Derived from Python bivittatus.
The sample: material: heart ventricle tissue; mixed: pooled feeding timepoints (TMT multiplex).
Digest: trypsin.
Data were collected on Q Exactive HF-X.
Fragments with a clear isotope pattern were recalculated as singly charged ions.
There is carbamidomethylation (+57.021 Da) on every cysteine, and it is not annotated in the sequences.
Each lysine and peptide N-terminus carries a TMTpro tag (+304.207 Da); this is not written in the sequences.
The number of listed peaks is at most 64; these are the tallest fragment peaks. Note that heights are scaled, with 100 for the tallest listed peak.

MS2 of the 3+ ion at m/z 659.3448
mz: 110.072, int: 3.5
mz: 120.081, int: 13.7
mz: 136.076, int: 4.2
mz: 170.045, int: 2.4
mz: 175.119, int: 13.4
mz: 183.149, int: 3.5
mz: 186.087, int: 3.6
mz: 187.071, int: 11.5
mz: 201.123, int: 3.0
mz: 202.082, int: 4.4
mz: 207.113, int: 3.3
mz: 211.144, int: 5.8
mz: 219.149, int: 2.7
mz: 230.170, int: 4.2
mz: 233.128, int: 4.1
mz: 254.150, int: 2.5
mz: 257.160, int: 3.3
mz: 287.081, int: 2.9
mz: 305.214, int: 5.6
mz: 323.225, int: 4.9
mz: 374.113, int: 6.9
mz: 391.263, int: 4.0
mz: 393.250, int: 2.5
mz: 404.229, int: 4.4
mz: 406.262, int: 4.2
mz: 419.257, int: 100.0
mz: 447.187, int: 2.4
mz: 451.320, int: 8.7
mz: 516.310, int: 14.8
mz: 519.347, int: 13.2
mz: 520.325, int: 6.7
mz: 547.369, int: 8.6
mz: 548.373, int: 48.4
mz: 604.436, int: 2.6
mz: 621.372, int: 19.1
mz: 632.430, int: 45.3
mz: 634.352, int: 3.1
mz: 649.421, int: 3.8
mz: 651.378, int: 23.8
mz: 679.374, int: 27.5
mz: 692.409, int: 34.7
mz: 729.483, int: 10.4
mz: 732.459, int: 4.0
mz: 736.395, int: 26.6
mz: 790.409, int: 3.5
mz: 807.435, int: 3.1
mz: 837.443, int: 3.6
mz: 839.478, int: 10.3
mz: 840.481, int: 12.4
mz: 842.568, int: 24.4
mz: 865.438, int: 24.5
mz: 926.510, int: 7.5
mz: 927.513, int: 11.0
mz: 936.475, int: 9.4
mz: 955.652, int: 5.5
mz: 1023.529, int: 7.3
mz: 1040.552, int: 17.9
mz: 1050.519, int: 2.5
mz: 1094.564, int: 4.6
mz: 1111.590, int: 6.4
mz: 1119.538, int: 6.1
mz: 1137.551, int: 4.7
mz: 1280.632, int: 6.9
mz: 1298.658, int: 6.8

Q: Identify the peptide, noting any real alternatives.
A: NPYGEANSFATVFVR (99%)

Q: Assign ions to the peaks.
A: 419.26 (b1), 692.41 (y6), 679.37 (b3), 736.40 (b4), 865.44 (b5), 651.38 (a3), 621.37 (y5), 1040.55 (y9), 516.31 (b2), 120.08 (immonium F), 175.12 (y1), 187.07 (internal GE), 839.48 (y7), 936.48 (b6), 926.51 (y8), 1023.53 (y9-17), 1280.63 (y12-17), 520.33 (y4), 1111.59 (y10), 1119.54 (b8-18), 305.21 (intact tag), 1137.55 (b8), 1094.56 (y10-17), 404.23 (y3-17), 202.08 (internal NS), 136.08 (immonium Y), 391.26 (a1), 837.44 (a5), 186.09 (internal AN), 257.16 (y2-17), 201.12 (internal TV), 1050.52 (b7), 447.19 (internal PYGE)